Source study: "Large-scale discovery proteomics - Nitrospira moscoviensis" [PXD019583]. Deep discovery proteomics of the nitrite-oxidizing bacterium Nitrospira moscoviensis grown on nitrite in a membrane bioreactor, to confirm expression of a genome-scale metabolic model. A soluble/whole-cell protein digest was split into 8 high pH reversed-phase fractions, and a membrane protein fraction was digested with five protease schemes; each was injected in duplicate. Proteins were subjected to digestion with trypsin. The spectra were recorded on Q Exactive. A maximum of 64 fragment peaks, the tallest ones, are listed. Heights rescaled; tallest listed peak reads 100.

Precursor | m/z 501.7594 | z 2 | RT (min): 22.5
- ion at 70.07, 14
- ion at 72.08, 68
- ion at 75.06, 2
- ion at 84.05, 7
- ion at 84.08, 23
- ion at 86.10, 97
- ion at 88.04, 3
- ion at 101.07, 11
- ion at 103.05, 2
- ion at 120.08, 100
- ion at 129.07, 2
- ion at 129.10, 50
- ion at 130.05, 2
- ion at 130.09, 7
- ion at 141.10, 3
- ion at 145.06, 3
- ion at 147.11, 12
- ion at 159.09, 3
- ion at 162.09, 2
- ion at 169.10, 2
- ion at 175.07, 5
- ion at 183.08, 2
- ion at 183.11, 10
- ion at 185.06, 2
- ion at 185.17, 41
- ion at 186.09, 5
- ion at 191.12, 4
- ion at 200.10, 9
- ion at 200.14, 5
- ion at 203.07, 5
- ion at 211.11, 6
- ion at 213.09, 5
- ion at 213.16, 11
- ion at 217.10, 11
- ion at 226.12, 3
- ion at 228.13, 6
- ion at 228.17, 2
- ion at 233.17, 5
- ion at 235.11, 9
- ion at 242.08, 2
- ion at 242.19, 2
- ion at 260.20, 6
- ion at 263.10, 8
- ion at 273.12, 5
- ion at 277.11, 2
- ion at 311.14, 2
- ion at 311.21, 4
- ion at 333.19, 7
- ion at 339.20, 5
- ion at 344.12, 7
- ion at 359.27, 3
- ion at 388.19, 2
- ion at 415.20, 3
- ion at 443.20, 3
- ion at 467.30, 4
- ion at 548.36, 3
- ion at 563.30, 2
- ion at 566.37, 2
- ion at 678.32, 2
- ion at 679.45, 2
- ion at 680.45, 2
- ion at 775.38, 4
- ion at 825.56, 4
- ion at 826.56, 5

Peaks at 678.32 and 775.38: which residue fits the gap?
Subtraction gives 97.06, which matches the residue mass of proline (P) (97.05).

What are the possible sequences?
LNPDMVWK
Confidence: very high

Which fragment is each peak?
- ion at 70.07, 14 imm P
- ion at 72.08, 68 imm V
- ion at 75.06, 2 unknown
- ion at 84.05, 7 unknown
- ion at 84.08, 23 imm K-NH3
- ion at 86.10, 97 imm L/I
- ion at 88.04, 3 imm D
- ion at 101.07, 11 unknown
- ion at 103.05, 2 unknown
- ion at 120.08, 100 unknown
- ion at 129.07, 2 unknown
- ion at 129.10, 50 y1-H2O
- ion at 130.05, 2 unknown
- ion at 130.09, 7 y1-NH3
- ion at 141.10, 3 unknown
- ion at 145.06, 3 unknown
- ion at 147.11, 12 y1
- ion at 159.09, 3 imm W
- ion at 162.09, 2 unknown
- ion at 169.10, 2 unknown
- ion at 175.07, 5 unknown
- ion at 183.08, 2 unknown
- ion at 183.11, 10 unknown
- ion at 185.06, 2 unknown
- ion at 185.17, 41 unknown
- ion at 186.09, 5 unknown
- ion at 191.12, 4 unknown
- ion at 200.10, 9 unknown
- ion at 200.14, 5 a2
- ion at 203.07, 5 unknown
- ion at 211.11, 6 b2-NH3
- ion at 213.09, 5 unknown
- ion at 213.16, 11 unknown
- ion at 217.10, 11 unknown
- ion at 226.12, 3 unknown
- ion at 228.13, 6 b2
- ion at 228.17, 2 unknown
- ion at 233.17, 5 unknown
- ion at 235.11, 9 unknown
- ion at 242.08, 2 unknown
- ion at 242.19, 2 unknown
- ion at 260.20, 6 unknown
- ion at 263.10, 8 unknown
- ion at 273.12, 5 unknown
- ion at 277.11, 2 unknown
- ion at 311.14, 2 unknown
- ion at 311.21, 4 unknown
- ion at 333.19, 7 y2
- ion at 339.20, 5 unknown
- ion at 344.12, 7 unknown
- ion at 359.27, 3 unknown
- ion at 388.19, 2 y6++
- ion at 415.20, 3 unknown
- ion at 443.20, 3 internal PDMV
- ion at 467.30, 4 unknown
- ion at 548.36, 3 unknown
- ion at 563.30, 2 y4
- ion at 566.37, 2 unknown
- ion at 678.32, 2 y5
- ion at 679.45, 2 unknown
- ion at 680.45, 2 unknown
- ion at 775.38, 4 y6
- ion at 825.56, 4 unknown
- ion at 826.56, 5 unknown

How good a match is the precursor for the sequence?
The m/z should be 501.7575 in theory, so the error is +3.8 ppm.

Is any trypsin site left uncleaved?
No missed sites.

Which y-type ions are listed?
y1, y2, y4, y5 and y6.